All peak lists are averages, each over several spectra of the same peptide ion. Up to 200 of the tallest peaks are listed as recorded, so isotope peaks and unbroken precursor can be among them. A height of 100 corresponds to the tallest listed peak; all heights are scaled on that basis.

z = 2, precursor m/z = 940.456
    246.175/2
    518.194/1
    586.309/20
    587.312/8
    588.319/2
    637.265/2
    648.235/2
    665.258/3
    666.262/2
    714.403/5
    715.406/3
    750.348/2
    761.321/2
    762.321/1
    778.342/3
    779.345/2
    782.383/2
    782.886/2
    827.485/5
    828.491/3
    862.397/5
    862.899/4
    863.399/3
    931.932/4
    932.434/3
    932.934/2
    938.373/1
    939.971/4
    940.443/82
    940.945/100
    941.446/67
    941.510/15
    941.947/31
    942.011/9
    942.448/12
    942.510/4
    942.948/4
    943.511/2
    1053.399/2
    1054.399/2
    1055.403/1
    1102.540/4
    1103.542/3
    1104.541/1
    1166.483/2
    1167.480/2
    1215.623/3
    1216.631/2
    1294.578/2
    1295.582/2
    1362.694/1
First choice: GVC(cam)SNFLC(cam)DLKPGADVK - 99%
Modified residues: carbamidomethylation on C3 and carbamidomethylation on C8
Theoretical neutral mass: 1878.8968 Da
Share of listed intensity explained: 89%
Cleavages seen: 10 of 16
Fragment assignments: y2 (246.18) | b5 (518.19) | y6 (586.31) | y6+i (587.31) | y6+2i (588.32) | a6 (637.27) | b6-NH3 (648.24) | b6 (665.26) | b6+i (666.26) | y7 (714.40) | y7+i (715.41) | a7 (750.35) | b7-NH3 (761.32) | b7-NH3+i (762.32) | b7 (778.34) | b7+i (779.35) | y14^2 (782.38) | y14^2+i (782.89) | y8 (827.49) | y8+i (828.49) | y15^2 (862.40) | y15^2+i (862.90) | y15^2+2i (863.40) | p-NH3^2 (931.93) | p-NH3^2+i (932.43) | p-NH3^2+2i (932.93) | b8 (938.37) | p^2 (940.44) | p^2+i (940.95) | p^2+2i (941.45) | p^2+3i (941.95) | b9 (1053.40) | b9+i (1054.40) | b9+2i (1055.40) | y10 (1102.54) | y10+i (1103.54) | y10+2i (1104.54) | b10 (1166.48) | b10+i (1167.48) | y11 (1215.62) | y11+i (1216.63) | b11 (1294.58) | b11+i (1295.58) | y12 (1362.69)

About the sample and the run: Source organism: Zea mays. Fragmentation by CID.